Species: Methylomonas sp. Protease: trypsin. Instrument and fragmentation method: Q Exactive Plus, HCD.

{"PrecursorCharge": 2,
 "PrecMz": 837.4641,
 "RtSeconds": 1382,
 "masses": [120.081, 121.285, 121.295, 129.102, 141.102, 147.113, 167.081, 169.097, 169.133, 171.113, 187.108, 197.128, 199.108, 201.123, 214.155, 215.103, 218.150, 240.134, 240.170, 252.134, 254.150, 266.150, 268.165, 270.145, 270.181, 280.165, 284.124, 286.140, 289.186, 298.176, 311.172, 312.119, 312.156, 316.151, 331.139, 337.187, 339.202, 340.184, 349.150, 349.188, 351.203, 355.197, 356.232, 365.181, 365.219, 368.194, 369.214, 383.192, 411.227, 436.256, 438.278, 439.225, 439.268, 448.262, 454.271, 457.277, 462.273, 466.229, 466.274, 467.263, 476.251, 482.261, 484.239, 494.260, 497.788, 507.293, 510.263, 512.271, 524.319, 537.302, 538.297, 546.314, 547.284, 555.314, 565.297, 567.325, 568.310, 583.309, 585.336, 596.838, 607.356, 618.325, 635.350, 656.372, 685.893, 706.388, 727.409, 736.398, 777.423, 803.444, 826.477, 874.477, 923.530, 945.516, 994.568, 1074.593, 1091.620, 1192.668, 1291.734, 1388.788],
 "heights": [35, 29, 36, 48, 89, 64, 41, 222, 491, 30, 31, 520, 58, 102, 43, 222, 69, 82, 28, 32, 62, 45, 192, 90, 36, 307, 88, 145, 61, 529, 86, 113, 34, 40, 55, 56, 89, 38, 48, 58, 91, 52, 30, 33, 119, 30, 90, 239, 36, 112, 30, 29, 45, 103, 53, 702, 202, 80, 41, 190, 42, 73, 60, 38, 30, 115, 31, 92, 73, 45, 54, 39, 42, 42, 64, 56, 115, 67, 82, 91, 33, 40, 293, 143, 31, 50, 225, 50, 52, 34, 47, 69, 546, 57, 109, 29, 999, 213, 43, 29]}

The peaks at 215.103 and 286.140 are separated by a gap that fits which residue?
Observed 71.037, residue mass 71.037, matched to alanine (A).

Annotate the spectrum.
y1-18 at 129.102 | int AP-28 at 141.102 | y1 at 147.113 | int AP at 169.097 | int PV-28 at 169.133 | int VA at 171.113 | a2 at 187.108 | int PV at 197.128 | int TP at 199.108 | y2-17 at 201.123 | b2 at 215.103 | y2 at 218.150 | int PAA at 240.134 | int TPA-18 at 252.134 | int PAP at 266.150 | int APV at 268.165 | int TPA at 270.145 | int PVT-18 at 280.165 | int DAP at 284.124 | b3 at 286.140 | y3 at 289.186 | int PVT at 298.176 | int PAAA at 311.172 | int APVA at 339.202 | a4 at 355.197 | b4-18 at 365.181 | int PAPV at 365.219 | int AAQP at 368.194 | int APVT at 369.214 | b4 at 383.192 | int PAPVA at 436.256 | y5 at 457.277 | y10^2+ at 462.273 | int PVAAQ at 467.263 | b5 at 482.261 | y11^2+ at 497.788 | int PAPVAA at 507.293 | y12^2+ at 546.314 | a6 at 555.314 | b6-18 at 565.297 | y6-17 at 568.310 | b6 at 583.309 | y6 at 585.336 | y13^2+ at 596.838 | y7 at 656.372 | y15-18^2+ at 685.893 | y8 at 727.409 | y9 at 826.477 | y10 at 923.530 | y11 at 994.568 | y12-17 at 1074.593 | y12 at 1091.620 | y13 at 1192.668 | y14 at 1291.734 | y15 at 1388.788

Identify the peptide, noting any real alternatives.
VDAPVTPAPVAAQPAAAK - firm